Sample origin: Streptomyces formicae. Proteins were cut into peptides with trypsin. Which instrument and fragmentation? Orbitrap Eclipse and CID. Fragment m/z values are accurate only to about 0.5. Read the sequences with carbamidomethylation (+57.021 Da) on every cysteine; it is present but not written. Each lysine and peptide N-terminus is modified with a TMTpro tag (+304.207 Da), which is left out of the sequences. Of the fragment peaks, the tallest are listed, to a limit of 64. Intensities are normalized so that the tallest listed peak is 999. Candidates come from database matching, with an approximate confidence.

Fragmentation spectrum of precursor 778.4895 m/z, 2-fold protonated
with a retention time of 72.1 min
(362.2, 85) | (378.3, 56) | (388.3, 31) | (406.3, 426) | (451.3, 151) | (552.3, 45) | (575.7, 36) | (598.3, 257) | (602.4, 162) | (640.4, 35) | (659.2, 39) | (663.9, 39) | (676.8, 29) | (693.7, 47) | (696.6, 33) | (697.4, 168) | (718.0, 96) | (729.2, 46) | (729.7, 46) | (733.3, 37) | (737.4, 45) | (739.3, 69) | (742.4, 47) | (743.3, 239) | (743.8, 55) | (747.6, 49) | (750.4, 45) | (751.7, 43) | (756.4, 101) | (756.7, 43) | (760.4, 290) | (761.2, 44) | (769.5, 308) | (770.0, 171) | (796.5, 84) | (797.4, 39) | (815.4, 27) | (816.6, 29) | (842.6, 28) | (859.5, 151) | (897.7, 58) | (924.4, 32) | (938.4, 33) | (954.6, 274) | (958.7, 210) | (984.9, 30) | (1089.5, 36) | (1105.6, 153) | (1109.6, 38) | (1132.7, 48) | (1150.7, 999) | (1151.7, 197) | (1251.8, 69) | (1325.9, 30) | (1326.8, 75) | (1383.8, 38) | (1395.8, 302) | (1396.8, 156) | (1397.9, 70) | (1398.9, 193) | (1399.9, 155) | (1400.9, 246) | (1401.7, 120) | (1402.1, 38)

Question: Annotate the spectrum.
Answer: 451.3: y1 +K, 598.3: y2 +F, 697.4: y3 +V, 796.5: y4 +V, 954.6: y6 +GT, 1150.7: y8 +PV, 406.3: b1 +T, 602.4: b3 +PV, 760.4: b5 +GT, 859.5: b6 +V, 958.7: b7 +V, 1105.6: b8 +F, 1132.7: y8-H2O, 742.4: b5-H2O, 378.3: a1, 769.5: precursor-H2O 2+, 761.2: b5 isotope, 797.4: y4 isotope, 1151.7: y8 isotope

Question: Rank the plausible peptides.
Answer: TPVGTVVFK
Estimated probability: 0.99
Runners-up: nothing close

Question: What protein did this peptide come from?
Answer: Putative cholesterol esterase (KY5_1174, A0A291Q3K8), residues 102 to 110.

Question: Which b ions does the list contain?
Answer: b1, b3, b5, b6, b7 and b8.